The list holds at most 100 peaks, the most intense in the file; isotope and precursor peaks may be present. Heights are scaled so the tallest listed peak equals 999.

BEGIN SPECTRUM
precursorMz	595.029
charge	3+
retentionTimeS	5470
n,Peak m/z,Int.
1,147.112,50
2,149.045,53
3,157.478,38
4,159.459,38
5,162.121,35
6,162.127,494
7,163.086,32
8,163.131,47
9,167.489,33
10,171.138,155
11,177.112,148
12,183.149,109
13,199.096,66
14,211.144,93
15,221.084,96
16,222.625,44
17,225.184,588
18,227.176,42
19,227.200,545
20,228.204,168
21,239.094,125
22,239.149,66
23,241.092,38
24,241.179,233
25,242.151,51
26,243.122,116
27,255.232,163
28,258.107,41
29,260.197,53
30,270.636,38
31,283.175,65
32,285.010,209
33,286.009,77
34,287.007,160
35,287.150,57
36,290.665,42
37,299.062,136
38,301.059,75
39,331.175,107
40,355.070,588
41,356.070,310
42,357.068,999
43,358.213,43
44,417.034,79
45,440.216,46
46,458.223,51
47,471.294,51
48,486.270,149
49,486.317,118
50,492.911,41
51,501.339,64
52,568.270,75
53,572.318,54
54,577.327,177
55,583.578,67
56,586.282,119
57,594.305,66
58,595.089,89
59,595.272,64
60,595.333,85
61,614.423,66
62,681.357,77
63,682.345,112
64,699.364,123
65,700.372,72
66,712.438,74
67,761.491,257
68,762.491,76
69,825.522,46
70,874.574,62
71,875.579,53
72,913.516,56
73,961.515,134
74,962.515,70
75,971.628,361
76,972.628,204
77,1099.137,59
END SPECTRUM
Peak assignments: 147.112 y1 | 260.197 y2 | 501.339 y4 | 614.423 y5 | 761.491 y6 | 874.574 y7 | 971.628 y8 | 486.317 y8 2+ | 458.223 b4 | 586.282 b5 | 699.364 b6 | 440.216 b4-H2O | 568.270 b5-H2O | 681.357 b6-H2O | 682.345 b6-NH3 | 700.372 b6 13C | 762.491 y6 13C | 875.579 y7 13C | 972.628 y8 13C
Leading candidate: QTVEQLLPLFLIQLK
Chance of being right: 99%
Alternatives: none close
Calculated monoisotopic mass: 1782.0655 Da
Matched intensity: 20%
Cleavages seen: 10 of 14
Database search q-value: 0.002
Protein's organism: Drosophila melanogaster

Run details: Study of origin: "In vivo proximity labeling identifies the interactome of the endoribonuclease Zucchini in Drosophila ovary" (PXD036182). The sample derives from Drosophila melanogaster. The sample: material: ovary; extract: streptavidin-enriched biotinylated peptides. Protease for the digest: trypsin. Data were collected with HCD fragmentation on Orbitrap Eclipse.